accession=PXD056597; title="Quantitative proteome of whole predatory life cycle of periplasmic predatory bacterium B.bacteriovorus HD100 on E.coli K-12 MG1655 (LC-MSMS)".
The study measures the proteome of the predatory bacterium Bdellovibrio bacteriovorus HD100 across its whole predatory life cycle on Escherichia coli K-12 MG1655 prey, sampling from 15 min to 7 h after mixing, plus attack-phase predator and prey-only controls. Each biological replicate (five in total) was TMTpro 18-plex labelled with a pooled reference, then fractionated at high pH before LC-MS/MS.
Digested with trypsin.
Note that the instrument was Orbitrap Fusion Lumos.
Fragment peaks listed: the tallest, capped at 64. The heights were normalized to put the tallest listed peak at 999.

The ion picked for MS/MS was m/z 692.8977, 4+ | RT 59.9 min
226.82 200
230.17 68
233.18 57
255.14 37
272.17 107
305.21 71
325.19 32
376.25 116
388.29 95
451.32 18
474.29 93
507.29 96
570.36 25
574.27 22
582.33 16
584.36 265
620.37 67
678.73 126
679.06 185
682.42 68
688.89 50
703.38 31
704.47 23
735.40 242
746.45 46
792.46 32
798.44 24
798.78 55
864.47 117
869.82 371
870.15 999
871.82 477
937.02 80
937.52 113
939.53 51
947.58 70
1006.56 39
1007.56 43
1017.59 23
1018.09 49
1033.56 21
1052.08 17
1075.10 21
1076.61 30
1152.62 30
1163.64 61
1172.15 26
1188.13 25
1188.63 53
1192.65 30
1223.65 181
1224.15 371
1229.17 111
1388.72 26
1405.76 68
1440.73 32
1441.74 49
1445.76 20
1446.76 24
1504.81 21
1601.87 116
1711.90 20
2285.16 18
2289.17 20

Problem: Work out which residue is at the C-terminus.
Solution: R = arginine.

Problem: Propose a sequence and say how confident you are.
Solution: [TMTpro]-AMIDK[TMTpro]PVQNSEGWK[TMTpro]PR
Estimated confidence: near certain, 99%
Also possible: none close

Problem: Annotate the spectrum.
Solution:
m/z 272.17: y2 +PR
m/z 704.47: y3 +K[TMTpro]
m/z 947.58: y5 +GW
m/z 474.29: y5^2
m/z 1076.61: y6 +E
m/z 1163.64: y7 +S
m/z 582.33: y7^2
m/z 1405.76: y9 +QN
m/z 703.38: y9^2
m/z 1504.81: y10 +V
m/z 1601.87: y11 +P
m/z 1017.59: y12^2 +K[TMTpro]
m/z 678.73: y12^3
m/z 1075.10: y13^2 +D
m/z 798.44: y15^3 +MI
m/z 376.25: b1 +[TMTpro]-A
m/z 507.29: b2 +M
m/z 620.37: b3 +I
m/z 735.40: b4 +D
m/z 584.36: b5^2 +K[TMTpro]
m/z 682.42: b7^2 +PV
m/z 746.45: b8^2 +Q
m/z 255.14: y2-NH3
m/z 1388.72: y9-NH3
m/z 325.19: internal PVQ
m/z 792.46: internal MIDK[TMTpro]
m/z 305.21: whole tag
m/z 679.06: y12^3 M+1
m/z 798.78: y15^3 M+1
m/z 1018.09: y12^2 M+1

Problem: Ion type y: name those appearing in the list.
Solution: y2, y3, y5, y6, y7, y9, y10, y11, y12, y13 and y15.